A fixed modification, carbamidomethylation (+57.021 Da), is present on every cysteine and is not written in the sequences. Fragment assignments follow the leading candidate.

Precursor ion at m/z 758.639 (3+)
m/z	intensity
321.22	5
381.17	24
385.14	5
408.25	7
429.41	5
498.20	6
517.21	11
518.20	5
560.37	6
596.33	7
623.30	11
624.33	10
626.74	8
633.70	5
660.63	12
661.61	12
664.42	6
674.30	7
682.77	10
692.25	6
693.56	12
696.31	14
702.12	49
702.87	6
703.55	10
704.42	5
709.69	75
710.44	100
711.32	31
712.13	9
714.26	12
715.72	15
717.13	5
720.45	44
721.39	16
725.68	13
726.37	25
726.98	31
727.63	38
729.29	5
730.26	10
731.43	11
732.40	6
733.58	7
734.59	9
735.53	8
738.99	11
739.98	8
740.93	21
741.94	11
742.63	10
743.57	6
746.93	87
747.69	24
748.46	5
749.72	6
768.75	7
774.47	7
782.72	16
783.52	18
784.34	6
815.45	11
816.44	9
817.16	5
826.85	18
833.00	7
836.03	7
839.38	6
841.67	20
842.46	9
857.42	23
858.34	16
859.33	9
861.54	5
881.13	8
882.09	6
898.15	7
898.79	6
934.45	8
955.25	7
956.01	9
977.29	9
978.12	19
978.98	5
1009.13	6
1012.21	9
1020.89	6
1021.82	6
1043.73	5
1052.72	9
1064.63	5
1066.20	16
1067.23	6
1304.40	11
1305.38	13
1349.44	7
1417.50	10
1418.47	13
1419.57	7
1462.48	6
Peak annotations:
m/z 321.22: y3 +SSK
m/z 408.25: y4 +S
m/z 623.30: y6 +SQ
m/z 710.44: y7 +S
m/z 857.42: y8 +F
m/z 1052.72: y18++
m/z 729.29: b6
m/z 1304.40: b11
m/z 1417.50: b12 +L
m/z 709.69: b12++
m/z 782.72: b13++ +F
m/z 977.29: b17++
m/z 1020.89: b18++ +S
m/z 1064.63: b19++ +S
m/z 839.38: y8-H2O
m/z 955.25: b8-H2O
m/z 660.63: b12-H3PO4++
m/z 1012.21: b18-H2O++
m/z 726.37: parent-H3PO4+++
m/z 711.32: y7 M+1
Call: GLFS[+79.9663]DEEDSEDLFSSQSSSK (0.99)
Modifications: phosphorylation on S4; Molecular formula: C91H137N22O44P; Monoisotopic mass: 2272.8897 Da; Bond coverage: 10 of 19; Protein match: WASH complex subunit 2 (Washc2, Q6PGL7); Taxon: Mus musculus; Observed mass: 2272.895 Da; Order not fixed by the main ion series: G1-L2, F3-E6, E7-D11, S15-Q16

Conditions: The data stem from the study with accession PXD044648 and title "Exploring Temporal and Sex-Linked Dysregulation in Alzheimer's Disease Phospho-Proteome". Source organism: Mus musculus. The proteins were cleaved with trypsin. How were the spectra acquired? On LTQ Orbitrap Elite, using CID. Fragment tolerance: 0.5 m/z.